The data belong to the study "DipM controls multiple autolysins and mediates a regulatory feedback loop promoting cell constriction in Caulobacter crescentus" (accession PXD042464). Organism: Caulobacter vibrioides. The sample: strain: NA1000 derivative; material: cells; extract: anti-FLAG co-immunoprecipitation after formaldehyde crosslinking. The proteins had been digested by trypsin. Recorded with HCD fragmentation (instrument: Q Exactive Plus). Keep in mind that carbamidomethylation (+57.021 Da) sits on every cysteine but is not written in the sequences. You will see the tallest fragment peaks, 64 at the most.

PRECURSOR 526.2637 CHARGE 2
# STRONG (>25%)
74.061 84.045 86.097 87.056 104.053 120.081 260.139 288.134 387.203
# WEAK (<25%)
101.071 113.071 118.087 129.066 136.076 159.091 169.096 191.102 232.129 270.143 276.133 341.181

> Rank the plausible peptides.
1. TWVFQASNV: 0.98

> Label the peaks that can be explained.
mz,ion
288.134,b2+
260.139,a2+
84.045,imm(Q-NH3)
87.056,imm(N)
74.061,a1+
387.203,b3+
120.081,imm(F)
118.087,y1+
232.129,y2+
101.071,imm(Q)
276.133,int(FQ)
159.091,imm(W)